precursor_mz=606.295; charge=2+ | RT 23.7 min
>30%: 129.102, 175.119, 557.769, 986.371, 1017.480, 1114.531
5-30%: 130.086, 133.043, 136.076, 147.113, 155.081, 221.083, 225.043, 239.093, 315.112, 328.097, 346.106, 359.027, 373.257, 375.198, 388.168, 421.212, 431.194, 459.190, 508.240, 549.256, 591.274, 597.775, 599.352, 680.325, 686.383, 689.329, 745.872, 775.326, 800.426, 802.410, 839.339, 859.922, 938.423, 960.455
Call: PPGC(+57.02)NSPEVVR (almost certain, 99%)
Mods: carbamidomethylation on C4
Theoretical neutral mass: 1210.5765 Da
Explained intensity: 50%
Backbone bonds with an ion: 8 of 10
Species: Dicentrarchus labrax
Ions assigned:
* 133.043 = C(cam) immonium
* 155.081 = internal PG
* 175.119 = y1
* 315.112 = internal PGC(+57.02)
* 373.257 = y3
* 549.256 = y10-NH3(2+)
* 557.769 = y10(2+)
* 599.352 = y5
* 686.383 = y6
* 800.426 = y7
* 839.339 = b8
* 960.455 = y8
* 1017.480 = y9
* 1114.531 = y10

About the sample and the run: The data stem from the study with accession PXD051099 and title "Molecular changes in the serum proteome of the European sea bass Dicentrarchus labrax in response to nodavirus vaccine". The specimen is from Dicentrarchus labrax. Recorded for this sample: material: blood serum. Peptides were generated by digestion with trypsin. Instrument of acquisition: Orbitrap Exploris 480.